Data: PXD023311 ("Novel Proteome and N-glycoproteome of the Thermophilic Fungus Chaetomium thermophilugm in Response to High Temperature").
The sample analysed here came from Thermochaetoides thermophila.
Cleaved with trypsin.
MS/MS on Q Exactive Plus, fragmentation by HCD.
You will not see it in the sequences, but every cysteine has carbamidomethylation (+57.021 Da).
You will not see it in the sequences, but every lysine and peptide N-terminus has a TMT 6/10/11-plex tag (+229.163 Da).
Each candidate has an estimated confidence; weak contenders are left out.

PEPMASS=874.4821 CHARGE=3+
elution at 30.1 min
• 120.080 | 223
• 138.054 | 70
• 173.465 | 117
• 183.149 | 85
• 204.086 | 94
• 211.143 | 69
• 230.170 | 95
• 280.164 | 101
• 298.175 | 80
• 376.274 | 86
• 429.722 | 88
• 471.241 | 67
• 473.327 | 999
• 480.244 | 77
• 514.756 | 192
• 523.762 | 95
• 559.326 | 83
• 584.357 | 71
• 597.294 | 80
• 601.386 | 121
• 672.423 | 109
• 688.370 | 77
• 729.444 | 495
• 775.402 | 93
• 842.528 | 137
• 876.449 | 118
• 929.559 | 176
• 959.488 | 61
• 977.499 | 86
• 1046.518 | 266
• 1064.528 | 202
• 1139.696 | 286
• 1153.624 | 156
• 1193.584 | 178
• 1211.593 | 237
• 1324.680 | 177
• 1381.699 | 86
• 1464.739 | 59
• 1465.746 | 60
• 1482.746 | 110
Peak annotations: 376.274 -> y1 +K; 473.327 -> y2 +P; 601.386 -> y3 +Q; 672.423 -> y4 +A; 729.444 -> y5 +G; 842.528 -> y6 +L; 929.559 -> y7 +S; 1139.696 -> y9 +PL; 559.326 -> b3 +TID; 688.370 -> b4 +E; 775.402 -> b5 +S; 876.449 -> b6 +T; 977.499 -> b7 +T; 1064.528 -> b8 +S; 1211.593 -> b9 +F; 1324.680 -> b10 +I; 1381.699 -> b11 +G; 1482.746 -> b12 +T; 584.357 -> y3-NH3; 959.488 -> b7-H2O; 1046.518 -> b8-H2O; 1193.584 -> b9-H2O; 1464.739 -> b12-H2O; 183.149 -> internal PL-CO; 211.143 -> internal PL; 280.164 -> internal PLS-H2O; 298.175 -> internal PLS; 120.080 -> imm F; 230.170 -> intact tag; 1465.746 -> b12-H2O M+1
Candidate: TIDESTTSFIGTPLSLGAQPK
Conf.: very high, 99%
Precursor mass error: -4.6 ppm
Matched intensity: 83%
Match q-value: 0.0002
Protein: Putative actin cortical patch component protein (CTHT_0046070, G0S9J1)
Protein's organism: Chaetomium thermophilum